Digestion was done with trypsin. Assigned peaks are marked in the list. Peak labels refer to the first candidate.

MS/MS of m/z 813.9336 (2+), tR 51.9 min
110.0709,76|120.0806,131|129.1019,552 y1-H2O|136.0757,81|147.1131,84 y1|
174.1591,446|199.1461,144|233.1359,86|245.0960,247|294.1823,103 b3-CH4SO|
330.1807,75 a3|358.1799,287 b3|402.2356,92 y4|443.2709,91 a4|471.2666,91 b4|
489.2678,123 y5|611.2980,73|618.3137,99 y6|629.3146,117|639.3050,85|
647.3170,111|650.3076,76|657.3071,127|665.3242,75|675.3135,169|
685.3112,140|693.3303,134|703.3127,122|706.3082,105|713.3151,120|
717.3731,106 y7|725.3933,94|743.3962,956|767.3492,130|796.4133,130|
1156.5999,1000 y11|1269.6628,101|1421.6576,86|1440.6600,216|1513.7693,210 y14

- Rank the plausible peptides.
  IPM(ox)IPGWVVESPTGK
Posterior probability: 85%
Runners-up: IP(ox)MIPGWVVESPTGK (15%)

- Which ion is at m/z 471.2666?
  The peak at m/z 471.2666 is b4: the first 4 residues (IPMI), charge 1+.

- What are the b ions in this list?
  b3 and b4.